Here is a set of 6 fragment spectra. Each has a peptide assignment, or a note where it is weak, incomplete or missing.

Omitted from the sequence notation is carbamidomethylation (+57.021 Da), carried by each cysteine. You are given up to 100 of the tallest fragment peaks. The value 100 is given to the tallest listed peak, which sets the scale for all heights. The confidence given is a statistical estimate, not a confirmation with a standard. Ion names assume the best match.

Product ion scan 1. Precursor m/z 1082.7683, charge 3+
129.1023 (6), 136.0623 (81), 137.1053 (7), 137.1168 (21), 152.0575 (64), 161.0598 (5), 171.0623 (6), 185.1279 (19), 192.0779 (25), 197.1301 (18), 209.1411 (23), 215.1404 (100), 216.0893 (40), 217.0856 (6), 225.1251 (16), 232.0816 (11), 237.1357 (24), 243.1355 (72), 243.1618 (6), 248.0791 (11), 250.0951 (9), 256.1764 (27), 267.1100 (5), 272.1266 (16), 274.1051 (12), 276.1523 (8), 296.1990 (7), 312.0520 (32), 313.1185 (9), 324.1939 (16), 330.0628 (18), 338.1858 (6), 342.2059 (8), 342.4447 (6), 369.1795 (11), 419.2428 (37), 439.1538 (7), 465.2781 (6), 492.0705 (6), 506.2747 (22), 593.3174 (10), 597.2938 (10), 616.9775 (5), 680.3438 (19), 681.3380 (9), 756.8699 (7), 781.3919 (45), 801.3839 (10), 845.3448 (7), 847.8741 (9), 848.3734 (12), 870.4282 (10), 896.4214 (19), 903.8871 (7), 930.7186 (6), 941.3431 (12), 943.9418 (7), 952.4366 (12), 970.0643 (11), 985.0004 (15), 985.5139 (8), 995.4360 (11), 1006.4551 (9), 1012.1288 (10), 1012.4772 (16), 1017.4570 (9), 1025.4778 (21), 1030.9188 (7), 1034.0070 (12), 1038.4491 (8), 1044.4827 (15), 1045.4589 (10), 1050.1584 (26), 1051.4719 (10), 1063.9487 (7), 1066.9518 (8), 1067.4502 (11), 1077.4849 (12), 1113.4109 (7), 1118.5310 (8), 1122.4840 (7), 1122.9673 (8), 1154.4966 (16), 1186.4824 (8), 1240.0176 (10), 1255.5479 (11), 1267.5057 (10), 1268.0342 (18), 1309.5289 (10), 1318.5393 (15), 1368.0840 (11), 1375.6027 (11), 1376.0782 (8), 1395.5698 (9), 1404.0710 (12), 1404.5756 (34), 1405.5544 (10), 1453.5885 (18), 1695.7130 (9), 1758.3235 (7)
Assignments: 185.1279 [y1 +R(+10.01)], 419.2428 [y3 +PH], 506.2747 [y4 +S], 593.3174 [y5 +S], 680.3438 [y6 +S], 781.3919 [y7 +T], 896.4214 [y8 +D], 1025.4778 [y9 +E], 1154.4966 [y10 +E], 1255.5479 [y11 +T], 243.1355 [b2 +EL], 342.2059 [b3 +V], 1695.7130 [b17], 848.3734 [b17²⁺], 1453.5885 [y13-H3PO4], 847.8741 [y16-H3PO4²⁺], 1038.4491 [y19-H3PO4²⁺], 1066.9518 [y20-H3PO4²⁺], 1267.5057 [y24-H3PO4²⁺], 1404.0710 [y27-H3PO4²⁺], 225.1251 [b2-H2O], 324.1939 [b3-H2O], 597.2938 [b6-H2O], 1318.5393 [b25-H2O²⁺], 1405.5544 [b27-H2O²⁺], 215.1404 [a2], 272.1266 [int VGD], 274.1051 [int GDT], 681.3380 [y6 isotope], 1067.4502 [y20-H3PO4²⁺ isotope], 1404.5756 [y27-H3PO4²⁺ isotope]
Call: ELVGDTGSQEGDHEPSGS(+79.97)ETEEDTSSSPHR(+10.01) [50%] / ELVGDTGSQEGDHEPS(+79.97)GSETEEDTSSSPHR(+10.01) [45%]
Protein's organism: Homo sapiens; Observed mass: 3245.283 Da

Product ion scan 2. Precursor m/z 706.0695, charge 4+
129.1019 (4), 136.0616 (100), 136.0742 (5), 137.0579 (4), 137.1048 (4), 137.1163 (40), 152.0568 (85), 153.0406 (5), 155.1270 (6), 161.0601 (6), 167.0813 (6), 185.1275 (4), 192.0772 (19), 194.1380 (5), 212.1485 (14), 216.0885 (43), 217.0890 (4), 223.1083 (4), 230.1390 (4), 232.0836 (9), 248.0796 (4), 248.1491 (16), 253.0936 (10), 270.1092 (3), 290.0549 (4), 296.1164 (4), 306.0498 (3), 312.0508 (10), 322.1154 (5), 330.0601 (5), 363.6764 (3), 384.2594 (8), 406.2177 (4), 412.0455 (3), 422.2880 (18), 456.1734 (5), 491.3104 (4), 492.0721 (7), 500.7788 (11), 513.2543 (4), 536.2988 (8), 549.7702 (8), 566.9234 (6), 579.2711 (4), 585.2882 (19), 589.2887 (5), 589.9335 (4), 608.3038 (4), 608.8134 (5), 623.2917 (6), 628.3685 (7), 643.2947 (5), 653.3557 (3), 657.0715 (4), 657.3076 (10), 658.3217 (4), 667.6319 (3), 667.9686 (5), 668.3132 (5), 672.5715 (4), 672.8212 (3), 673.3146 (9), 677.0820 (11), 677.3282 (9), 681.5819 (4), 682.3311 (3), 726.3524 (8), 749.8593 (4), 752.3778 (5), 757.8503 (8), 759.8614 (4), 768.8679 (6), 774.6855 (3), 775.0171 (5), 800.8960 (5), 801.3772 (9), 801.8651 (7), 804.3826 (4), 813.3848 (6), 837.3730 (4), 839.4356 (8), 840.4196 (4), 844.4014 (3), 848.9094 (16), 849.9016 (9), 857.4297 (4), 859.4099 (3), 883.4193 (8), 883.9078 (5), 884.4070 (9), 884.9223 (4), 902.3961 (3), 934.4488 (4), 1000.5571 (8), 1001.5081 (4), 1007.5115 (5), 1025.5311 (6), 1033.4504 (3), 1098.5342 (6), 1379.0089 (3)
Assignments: 155.1270 [y1 +K(+8.01)], 212.1485 [y2 +G], 422.2880 [y4 +PL], 589.2887 [y5 +S(+79.97)], 726.3524 [y6 +H], 363.6764 [y6²⁺], 1001.5081 [y8 +FQ], 1098.5342 [y9 +P], 549.7702 [y9²⁺], 585.2882 [y10²⁺ +A], 757.8503 [y13²⁺ +TED], 801.3772 [y14²⁺ +S], 849.9016 [y15²⁺ +P], 566.9234 [y15³⁺], 857.4297 [b8], 137.1163 [y1-H2O], 194.1380 [y2-H2O], 491.3104 [y5-H3PO4], 628.3685 [y6-H3PO4], 837.3730 [y7-NH3], 1000.5571 [y9-H3PO4], 500.7788 [y9-H3PO4²⁺], 536.2988 [y10-H3PO4²⁺], 658.3217 [y12-H3PO4²⁺], 752.3778 [y14-H3PO4²⁺], 800.8960 [y15-H3PO4²⁺], 884.4070 [y16-H3PO4²⁺], 248.1491 [b2-H2O], 384.2594 [b3-H2O], 653.3557 [b6-H2O], 839.4356 [b8-H2O], 840.4196 [b8-NH3], 1025.5311 [b10-H3PO4], 513.2543 [b10-H3PO4²⁺], 813.3848 [b16-H3PO4²⁺], 902.3961 [b17-NH3²⁺], 681.5819 [prec-H3PO4⁴⁺], 270.1092 [int PGD], 406.2177 [int K(+8.01)PGD], 456.1734 [int PGDGE], 801.8651 [y14²⁺ isotope], 884.9223 [y16-H3PO4²⁺ isotope]
Call: EK(+8.01)K(+8.01)PGDGEVS(+79.97)PSTEDAPFQHS(+79.97)PLGK(+8.01) [99%]
Calculated monoisotopic mass: 2820.2471 Da; Precursor error: +0.6 ppm; Protein's organism: Homo sapiens; Observed mass: 2820.249 Da

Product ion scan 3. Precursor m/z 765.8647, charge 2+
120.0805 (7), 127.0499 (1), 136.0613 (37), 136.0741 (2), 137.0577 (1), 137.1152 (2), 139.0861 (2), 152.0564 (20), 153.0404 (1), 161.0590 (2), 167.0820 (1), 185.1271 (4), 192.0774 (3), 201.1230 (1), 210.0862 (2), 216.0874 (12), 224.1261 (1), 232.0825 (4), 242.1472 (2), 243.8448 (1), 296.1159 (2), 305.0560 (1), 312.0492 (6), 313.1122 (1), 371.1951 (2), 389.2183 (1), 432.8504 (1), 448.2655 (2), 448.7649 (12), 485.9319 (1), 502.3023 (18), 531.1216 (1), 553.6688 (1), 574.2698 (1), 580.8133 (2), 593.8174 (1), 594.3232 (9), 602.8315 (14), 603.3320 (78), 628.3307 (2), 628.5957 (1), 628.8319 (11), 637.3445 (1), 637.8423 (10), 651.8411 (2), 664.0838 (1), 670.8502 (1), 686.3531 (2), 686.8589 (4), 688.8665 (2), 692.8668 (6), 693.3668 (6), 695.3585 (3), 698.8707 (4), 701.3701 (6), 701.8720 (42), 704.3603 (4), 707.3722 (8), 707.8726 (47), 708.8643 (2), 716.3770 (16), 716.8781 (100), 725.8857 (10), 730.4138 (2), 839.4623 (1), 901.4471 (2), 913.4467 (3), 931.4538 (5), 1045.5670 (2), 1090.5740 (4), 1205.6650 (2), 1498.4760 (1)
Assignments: 185.1271 [y1 +R(+10.01)], 242.1472 [y2 +G], 389.2183 [y3 +F], 502.3023 [y4 +I], 730.4138 [y6 +ID], 448.7649 [y7²⁺ +R(+10.01)], 1205.6650 [y10 +PPD], 603.3320 [y10²⁺], 594.3232 [y10-H2O²⁺], 637.8423 [y11-H3PO4²⁺], 931.4538 [b9-H3PO4], 716.8781 [prec-H3PO4²⁺], 704.3603 [int PPDR(+10.01)ID], 120.0805 [imm F]
Call: ASS(+79.97)PPDR(+10.01)IDIFGR(+10.01) [98%]
Calculated monoisotopic mass: 1529.7142 Da; Precursor error: +0.4 ppm; Protein's organism: Homo sapiens; Observed mass: 1529.715 Da

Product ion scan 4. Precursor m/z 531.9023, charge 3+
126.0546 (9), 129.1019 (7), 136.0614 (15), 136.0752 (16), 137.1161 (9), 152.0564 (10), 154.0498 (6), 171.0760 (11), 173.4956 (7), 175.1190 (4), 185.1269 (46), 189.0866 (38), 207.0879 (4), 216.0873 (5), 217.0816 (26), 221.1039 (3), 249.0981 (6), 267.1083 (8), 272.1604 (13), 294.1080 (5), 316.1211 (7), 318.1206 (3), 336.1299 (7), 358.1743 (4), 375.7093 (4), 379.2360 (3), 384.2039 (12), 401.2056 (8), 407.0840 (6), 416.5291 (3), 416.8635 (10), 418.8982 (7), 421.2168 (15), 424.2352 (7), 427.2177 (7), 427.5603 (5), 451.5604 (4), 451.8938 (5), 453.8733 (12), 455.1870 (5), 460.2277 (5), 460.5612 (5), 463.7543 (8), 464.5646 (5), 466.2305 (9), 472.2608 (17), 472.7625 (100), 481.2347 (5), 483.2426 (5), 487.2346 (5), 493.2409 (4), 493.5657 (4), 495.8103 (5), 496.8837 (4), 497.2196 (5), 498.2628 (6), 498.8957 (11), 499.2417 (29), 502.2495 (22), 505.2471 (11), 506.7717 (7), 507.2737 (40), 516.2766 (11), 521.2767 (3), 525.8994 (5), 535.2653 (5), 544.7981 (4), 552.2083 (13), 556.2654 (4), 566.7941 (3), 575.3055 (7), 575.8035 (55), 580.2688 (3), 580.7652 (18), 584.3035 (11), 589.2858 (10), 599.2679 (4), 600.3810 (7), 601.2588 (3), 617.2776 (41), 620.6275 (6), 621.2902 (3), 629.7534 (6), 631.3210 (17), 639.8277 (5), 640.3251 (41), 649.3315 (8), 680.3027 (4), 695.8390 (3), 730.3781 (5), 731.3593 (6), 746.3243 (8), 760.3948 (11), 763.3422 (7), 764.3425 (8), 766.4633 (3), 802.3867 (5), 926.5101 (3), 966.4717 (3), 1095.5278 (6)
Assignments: 185.1269 [y1 +R(+10.01)], 584.3035 [y5], 375.7093 [y6²⁺ +R(+10.01)], 424.2352 [y7²⁺ +P], 472.7625 [y8²⁺ +P], 556.2654 [y9²⁺ +S(+79.97)], 416.8635 [y10³⁺ +H], 217.0816 [b2 +SE], 926.5101 [y8-H2O], 463.7543 [y8-H2O²⁺], 507.2737 [y9-H3PO4²⁺], 575.8035 [y10-H3PO4²⁺], 640.3251 [y11-H3PO4²⁺], 680.3027 [y11-H2O²⁺], 552.2083 [b5-H3PO4], 189.0866 [a2], 499.2417 [prec-H3PO4³⁺], 525.8994 [prec-H2O³⁺], 249.0981 [int EH-H2O], 267.1083 [int EH]
Call: SEEHS(+79.97)PPR(+10.01)GINDR(+10.01) [99%]
Calculated monoisotopic mass: 1592.6847 Da; Precursor error: +0.2 ppm; Protein's organism: Homo sapiens; Observed mass: 1592.685 Da

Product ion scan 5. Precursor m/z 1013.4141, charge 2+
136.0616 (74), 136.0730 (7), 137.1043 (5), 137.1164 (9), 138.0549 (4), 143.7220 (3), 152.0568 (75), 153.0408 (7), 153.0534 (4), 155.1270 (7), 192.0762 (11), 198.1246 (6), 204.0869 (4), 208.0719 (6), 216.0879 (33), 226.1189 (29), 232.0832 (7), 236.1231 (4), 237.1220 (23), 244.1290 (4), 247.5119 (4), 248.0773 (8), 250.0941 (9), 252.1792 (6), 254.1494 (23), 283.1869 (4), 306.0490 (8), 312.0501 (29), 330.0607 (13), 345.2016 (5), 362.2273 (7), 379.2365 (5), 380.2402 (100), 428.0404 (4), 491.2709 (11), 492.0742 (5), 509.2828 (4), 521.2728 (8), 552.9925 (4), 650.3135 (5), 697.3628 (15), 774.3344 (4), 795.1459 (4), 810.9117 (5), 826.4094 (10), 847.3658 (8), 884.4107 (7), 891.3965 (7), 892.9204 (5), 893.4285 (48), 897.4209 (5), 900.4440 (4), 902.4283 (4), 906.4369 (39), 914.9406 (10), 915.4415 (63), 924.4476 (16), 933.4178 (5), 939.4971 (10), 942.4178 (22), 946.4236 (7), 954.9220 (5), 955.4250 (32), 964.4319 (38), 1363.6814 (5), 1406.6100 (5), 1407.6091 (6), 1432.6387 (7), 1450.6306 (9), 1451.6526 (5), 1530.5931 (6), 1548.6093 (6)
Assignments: 155.1270 [y1 +K(+8.01)], 283.1869 [y2 +Q], 380.2402 [y3 +P], 509.2828 [y4 +E], 697.3628 [y6 +ST], 826.4094 [y7 +E], 939.4971 [y8 +I], 254.1494 [b2 +SR(+10.01)], 137.1164 [y1-H2O], 362.2273 [y3-H2O], 491.2709 [y4-H2O], 237.1220 [b2-NH3], 521.2728 [b5-H3PO4], 650.3135 [b6-H3PO4], 1548.6093 [b14-H3PO4], 964.4319 [prec-H3PO4²⁺]
Call: SR(+10.01)PTS(+79.97)EGS(+79.97)DIESTEPQK(+8.01) [85%] / SR(+10.01)PT(+79.97)SEGS(+79.97)DIESTEPQK(+8.01) [10%]
Calculated monoisotopic mass: 2024.8096 Da; Precursor error: +2.0 ppm; Protein's organism: Homo sapiens; Observed mass: 2024.814 Da

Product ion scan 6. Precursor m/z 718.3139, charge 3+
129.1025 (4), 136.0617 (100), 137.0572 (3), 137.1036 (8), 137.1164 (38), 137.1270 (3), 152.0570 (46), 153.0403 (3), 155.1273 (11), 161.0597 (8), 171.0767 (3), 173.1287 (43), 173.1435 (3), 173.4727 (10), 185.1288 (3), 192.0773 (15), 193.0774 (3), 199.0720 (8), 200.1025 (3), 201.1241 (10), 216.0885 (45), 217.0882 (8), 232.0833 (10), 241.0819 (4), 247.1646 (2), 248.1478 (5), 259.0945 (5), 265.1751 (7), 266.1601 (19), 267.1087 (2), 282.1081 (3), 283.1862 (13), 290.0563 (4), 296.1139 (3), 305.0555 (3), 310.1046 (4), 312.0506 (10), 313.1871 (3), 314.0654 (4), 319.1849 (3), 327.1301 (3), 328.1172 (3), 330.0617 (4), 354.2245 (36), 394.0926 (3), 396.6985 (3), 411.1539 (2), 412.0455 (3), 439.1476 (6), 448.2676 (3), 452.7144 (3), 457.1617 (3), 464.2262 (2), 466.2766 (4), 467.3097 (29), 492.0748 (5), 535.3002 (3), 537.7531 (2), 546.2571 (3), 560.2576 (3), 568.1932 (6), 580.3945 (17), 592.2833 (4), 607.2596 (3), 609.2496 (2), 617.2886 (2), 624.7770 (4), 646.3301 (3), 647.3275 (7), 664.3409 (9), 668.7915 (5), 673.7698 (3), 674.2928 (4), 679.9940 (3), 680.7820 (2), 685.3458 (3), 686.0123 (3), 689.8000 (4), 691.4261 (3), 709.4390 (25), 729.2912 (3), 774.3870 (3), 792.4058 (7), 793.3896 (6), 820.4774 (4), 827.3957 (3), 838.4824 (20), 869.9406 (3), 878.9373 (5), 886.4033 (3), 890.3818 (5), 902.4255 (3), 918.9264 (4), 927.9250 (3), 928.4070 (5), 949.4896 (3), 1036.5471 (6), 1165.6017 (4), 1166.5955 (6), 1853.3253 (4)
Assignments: 155.1273 [y1 +K(+8.01)], 283.1862 [y2 +Q], 354.2245 [y3 +A], 467.3097 [y4 +L], 580.3945 [y5 +I], 709.4390 [y6 +E], 838.4824 [y7 +E], 201.1241 [b2 +SL], 466.2766 [b4 +K(+8.01)E], 890.3818 [b7 +S(+79.97)EQ], 137.1164 [y1-H2O], 265.1751 [y2-H2O], 266.1601 [y2-NH3], 691.4261 [y6-H2O], 820.4774 [y7-H2O], 1036.5471 [y9-H3PO4], 1165.6017 [y10-H3PO4], 647.3275 [y11-H3PO4²⁺], 927.9250 [y15-H3PO4²⁺], 448.2676 [b4-H2O], 535.3002 [b5-H3PO4], 664.3409 [b6-H3PO4], 792.4058 [b7-H3PO4], 396.6985 [b7-H3PO4²⁺], 609.2496 [b10-H3PO4²⁺], 673.7698 [b11-H3PO4²⁺], 173.1287 [a2], 313.1871 [int LAQ], 1166.5955 [y10-H3PO4 isotope]
Call: SLK(+8.01)ES(+79.97)EQES(+79.97)EEEILAQK(+8.01) [98%]
Calculated monoisotopic mass: 2151.9197 Da; Precursor error: +0.1 ppm; Protein's organism: Homo sapiens; Observed mass: 2151.920 Da

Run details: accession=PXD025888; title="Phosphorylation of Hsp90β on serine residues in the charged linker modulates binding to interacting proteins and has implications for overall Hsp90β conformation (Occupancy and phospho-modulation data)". Species: Homo sapiens. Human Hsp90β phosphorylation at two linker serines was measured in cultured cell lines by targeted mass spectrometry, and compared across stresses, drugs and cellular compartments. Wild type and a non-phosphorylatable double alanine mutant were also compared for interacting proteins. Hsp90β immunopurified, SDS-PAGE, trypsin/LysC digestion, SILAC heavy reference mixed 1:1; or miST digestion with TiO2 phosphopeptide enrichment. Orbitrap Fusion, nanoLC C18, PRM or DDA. Instrument of acquisition: Orbitrap Fusion.